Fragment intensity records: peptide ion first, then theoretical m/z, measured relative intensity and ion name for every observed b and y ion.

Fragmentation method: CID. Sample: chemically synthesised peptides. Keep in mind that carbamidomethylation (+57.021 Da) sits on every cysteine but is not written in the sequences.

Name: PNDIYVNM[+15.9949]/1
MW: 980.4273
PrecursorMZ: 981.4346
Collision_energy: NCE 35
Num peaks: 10
280.096 3 y2
327.130 28 b3
379.165 4 y3
440.214 20 b4
542.228 36 y4
603.277 55 b5
655.312 7 y5
702.346 100 b6
770.339 5 y6
816.389 50 b7

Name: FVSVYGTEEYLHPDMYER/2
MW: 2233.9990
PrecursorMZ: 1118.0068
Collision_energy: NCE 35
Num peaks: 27
467.225 2 y3
598.265 21 y4
713.292 4 y5
791.846 1 y12^2
810.345 100 y6
819.378 2 b14^2
820.357 5 y13^2
901.888 12 y14^2
947.404 50 y7
951.422 6 y15^2
994.938 12 y16^2
1012.462 2 b9
1044.473 3 y17^2
1060.488 19 y8
1175.526 2 b10
1223.551 16 y9
1288.610 5 b11
1352.594 12 y10
1425.668 62 b12
1481.637 8 y11
1522.721 2 b13
1582.684 5 y12
1637.748 9 b14
1639.706 16 y13
1768.789 2 b15
1802.769 10 y14
1988.870 2 y16

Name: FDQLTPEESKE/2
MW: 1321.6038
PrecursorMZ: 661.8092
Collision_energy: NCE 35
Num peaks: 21
263.103 4 b2
276.155 3 y2
311.140 1 y5^2
359.666 2 y6^2
363.187 7 y3
391.161 13 b3
492.230 7 y4
504.245 19 b4
530.761 11 y9^2
588.275 15 y10^2
605.293 42 b5
621.273 6 y5
702.346 2 b6
718.325 100 y6
819.373 52 y7
831.388 3 b7
932.457 16 y8
960.431 7 b8
1047.463 5 b9
1060.516 6 y9
1175.543 4 y10

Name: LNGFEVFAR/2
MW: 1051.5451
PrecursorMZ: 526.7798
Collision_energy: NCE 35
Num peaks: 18
175.119 6 y1
228.134 21 b2
246.156 15 y2
285.156 7 b3
384.706 1 y6^2
393.224 57 y3
413.216 10 y7^2
432.224 11 b4
470.238 22 y8^2
492.293 57 y4
561.267 6 b5
621.336 100 y5
660.335 7 b6
768.404 26 y6
807.404 4 b7
825.425 92 y7
878.441 2 b8
939.468 8 y8

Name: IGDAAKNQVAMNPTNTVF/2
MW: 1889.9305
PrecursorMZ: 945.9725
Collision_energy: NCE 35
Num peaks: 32
357.177 4 b4
428.214 5 b5
480.245 1 y4
556.309 5 b6
581.293 1 y5
655.830 3 b13^2
670.352 5 b7
678.346 54 y6
706.354 3 b14^2
732.369 4 y13^2
763.375 11 b15^2
767.888 2 y14^2
792.389 47 y7
798.410 26 b8
803.406 5 y15^2
813.899 25 b16^2
863.433 68 b17^2
889.431 2 y17^2
897.479 77 b9
923.429 13 y8
968.516 23 b10
994.466 31 y9
1093.535 9 y10
1099.556 88 b11
1213.599 100 b12
1221.593 3 y11
1310.652 2 b13
1335.636 5 y12
1411.700 7 b14
1463.731 6 y13
1525.743 3 b15
1534.768 2 y14

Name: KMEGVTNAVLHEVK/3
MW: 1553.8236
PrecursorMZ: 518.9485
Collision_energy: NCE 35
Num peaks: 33
246.181 18 y2
256.645 4 y4^2
260.143 2 b2
313.187 9 y5^2
323.665 1 b6^2
362.721 12 y6^2
375.224 4 y3
380.687 5 b7^2
389.185 4 b3
398.240 7 y7^2
416.205 18 b8^2
446.207 4 b4
455.261 7 y8^2
465.739 3 b9^2
505.785 7 y9^2
512.283 40 y4
545.275 10 b5
555.319 2 y10^2
583.830 10 y11^2
590.811 8 b11^2
625.367 60 y5
648.351 21 y12^2
655.332 66 b12^2
704.866 28 b13^2
713.872 100 y13^2
724.435 24 y6
760.366 12 b7
795.472 7 y7
831.403 24 b8
909.515 3 y8
930.471 8 b9
1010.563 2 y9
1043.555 3 b10

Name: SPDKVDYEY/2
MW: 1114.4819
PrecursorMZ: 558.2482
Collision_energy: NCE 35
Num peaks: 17
182.081 29 y1
185.092 2 b2
300.119 2 b3
311.124 4 y2
403.190 3 b7^2
428.214 6 b4
467.711 40 b8^2
474.187 7 y3
514.732 14 y8^2
527.282 11 b5
589.214 3 y4
642.309 16 b6
688.282 3 y5
805.373 29 b7
816.377 2 y6
931.404 10 y7
934.415 100 b8

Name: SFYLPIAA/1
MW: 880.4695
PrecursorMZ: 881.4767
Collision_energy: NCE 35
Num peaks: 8
371.229 100 y4
398.171 7 b3
484.313 9 y5
511.255 11 b4
608.308 10 b5
647.376 2 y6
721.392 43 b6
792.429 95 b7

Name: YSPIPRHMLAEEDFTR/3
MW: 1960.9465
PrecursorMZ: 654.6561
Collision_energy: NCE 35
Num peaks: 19
251.103 5 b2
423.235 8 y3
461.239 2 b4
491.750 5 b8^2
538.262 3 y4
548.292 10 b9^2
556.258 2 y9^2
583.811 5 b10^2
648.332 26 b11^2
667.305 3 y5
712.853 2 b12^2
751.364 66 y12^2
770.367 5 b13^2
796.347 6 y6
807.906 5 y13^2
856.433 100 y14^2
867.384 11 y7
899.949 6 y15^2
980.468 3 y8

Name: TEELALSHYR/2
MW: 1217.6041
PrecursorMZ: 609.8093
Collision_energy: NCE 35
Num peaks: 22
175.119 2 y1
231.098 19 b2
338.182 20 y2
360.140 31 b3
373.701 3 y6^2
430.243 7 y7^2
441.222 1 b8^2
473.224 14 b4
475.241 33 y3
494.764 50 y8^2
522.753 2 b9^2
544.261 22 b5
559.285 9 y9^2
562.273 100 y4
657.345 10 b6
675.357 83 y5
744.377 4 b7
746.394 88 y6
859.478 41 y7
881.436 10 b8
988.521 40 y8
1044.500 9 b9

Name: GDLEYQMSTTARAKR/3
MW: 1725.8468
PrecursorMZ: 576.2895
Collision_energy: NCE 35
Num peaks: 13
175.119 1 y1
286.140 3 b3
351.722 1 y6^2
402.246 4 y7^2
415.182 6 b4
445.762 7 y8^2
511.282 21 y9^2
656.843 100 y11^2
706.304 2 b6
712.827 4 b13^2
721.364 30 y12^2
777.906 14 y13^2
837.345 1 b7

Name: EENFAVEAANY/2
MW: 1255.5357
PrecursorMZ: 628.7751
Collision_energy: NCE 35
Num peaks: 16
182.081 5 y1
296.124 9 y2
367.161 7 y3
373.135 6 b3
438.198 18 y4
520.204 6 b4
567.241 100 y5
591.241 14 b5
666.309 14 y6
690.309 89 b6
737.346 7 y7
819.352 19 b7
884.415 2 y8
890.389 12 b8
961.426 41 b9
1075.469 17 b10

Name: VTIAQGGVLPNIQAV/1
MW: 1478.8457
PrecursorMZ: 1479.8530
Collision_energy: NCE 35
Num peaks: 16
627.346 2 b7
641.362 100 y6
726.414 5 b8
754.446 43 y7
839.499 31 b9
853.514 2 y8
910.536 9 y9
936.551 3 b10
967.557 20 y10
1050.594 12 b11
1095.616 14 y11
1163.678 79 b12
1166.653 19 y12
1279.737 6 y13
1291.737 42 b13
1362.774 60 b14

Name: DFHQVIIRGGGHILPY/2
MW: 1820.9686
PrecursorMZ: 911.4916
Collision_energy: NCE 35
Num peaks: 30
279.134 3 y2
392.218 3 y3
400.162 2 b3
505.302 1 y4
528.220 4 b4
627.289 5 b5
642.361 2 y5
659.344 19 b12^2
699.382 1 y6
711.914 11 y13^2
715.886 52 b13^2
740.373 6 b6
756.404 2 y7
772.428 100 b14^2
780.444 3 y14^2
813.425 4 y8
820.955 11 b15^2
853.457 8 b7
969.526 4 y9
1009.558 5 b8
1066.579 2 b9
1082.611 4 y10
1123.601 2 b10
1180.622 3 b11
1195.695 4 y11
1294.763 2 y12
1317.681 2 b12
1422.822 2 y13
1430.765 5 b13
1543.849 5 b14